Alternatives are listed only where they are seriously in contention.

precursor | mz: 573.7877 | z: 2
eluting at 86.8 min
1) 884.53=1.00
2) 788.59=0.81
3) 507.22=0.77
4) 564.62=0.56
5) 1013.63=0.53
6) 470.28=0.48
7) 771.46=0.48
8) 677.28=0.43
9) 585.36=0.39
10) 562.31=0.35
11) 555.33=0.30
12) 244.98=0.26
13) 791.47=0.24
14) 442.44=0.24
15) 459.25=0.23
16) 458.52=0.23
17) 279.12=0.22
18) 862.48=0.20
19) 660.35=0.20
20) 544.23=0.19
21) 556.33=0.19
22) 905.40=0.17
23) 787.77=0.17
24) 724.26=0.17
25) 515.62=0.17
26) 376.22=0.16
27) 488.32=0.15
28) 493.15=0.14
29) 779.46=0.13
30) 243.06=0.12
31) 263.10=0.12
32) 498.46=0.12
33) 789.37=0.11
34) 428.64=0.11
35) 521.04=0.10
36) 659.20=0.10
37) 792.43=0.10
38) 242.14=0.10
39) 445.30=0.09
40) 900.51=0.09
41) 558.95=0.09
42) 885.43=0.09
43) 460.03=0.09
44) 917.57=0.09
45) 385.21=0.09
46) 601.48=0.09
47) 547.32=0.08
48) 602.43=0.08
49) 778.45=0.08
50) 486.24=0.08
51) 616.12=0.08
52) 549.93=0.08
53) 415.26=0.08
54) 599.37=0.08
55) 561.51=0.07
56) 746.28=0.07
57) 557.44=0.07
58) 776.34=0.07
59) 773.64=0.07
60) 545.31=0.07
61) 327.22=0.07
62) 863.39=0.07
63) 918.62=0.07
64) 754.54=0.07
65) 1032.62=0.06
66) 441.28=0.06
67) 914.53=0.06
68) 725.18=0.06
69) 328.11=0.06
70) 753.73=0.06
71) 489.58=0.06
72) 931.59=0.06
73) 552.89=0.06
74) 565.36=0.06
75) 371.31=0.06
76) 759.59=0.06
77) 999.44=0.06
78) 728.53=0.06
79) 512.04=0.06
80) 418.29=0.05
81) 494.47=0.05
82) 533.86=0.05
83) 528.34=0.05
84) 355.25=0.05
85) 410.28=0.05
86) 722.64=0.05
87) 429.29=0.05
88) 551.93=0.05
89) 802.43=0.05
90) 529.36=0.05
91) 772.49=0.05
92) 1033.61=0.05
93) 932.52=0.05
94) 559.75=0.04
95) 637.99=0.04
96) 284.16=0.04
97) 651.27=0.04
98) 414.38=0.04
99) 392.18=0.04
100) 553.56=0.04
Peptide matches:
  LKEVDWLED	0.99
PTMs: none
Theoretical neutral mass: 1145.5605 Da
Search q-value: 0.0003
Source protein: Nitrate reductase alpha chain (narG, P42175)
Protein positions: 1220-1228
Protein's organism: Bacillus subtilis
Observed mass: 1145.561 Da
Labelled peaks: b2 242.14; y2 263.10; b3 371.31; y3 376.22; b4 470.28; b8++ 507.22; y4-H2O 544.23; y4-H2O 13C 545.31; y4 562.31; p-H2O++ 564.62; b5 585.36; y5 677.28; b6 771.46; b6 13C 772.49; y6 776.34; b7 884.53; b7 13C 885.43; y7 905.40; b8 1013.63

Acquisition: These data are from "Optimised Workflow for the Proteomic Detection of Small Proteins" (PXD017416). Sample source (organism): Bacillus subtilis subsp. subtilis str. 168. The protease used was trypsin. MS2 fragmentation method: CID. The fragment scans are low resolution (about ±0.5 m/z).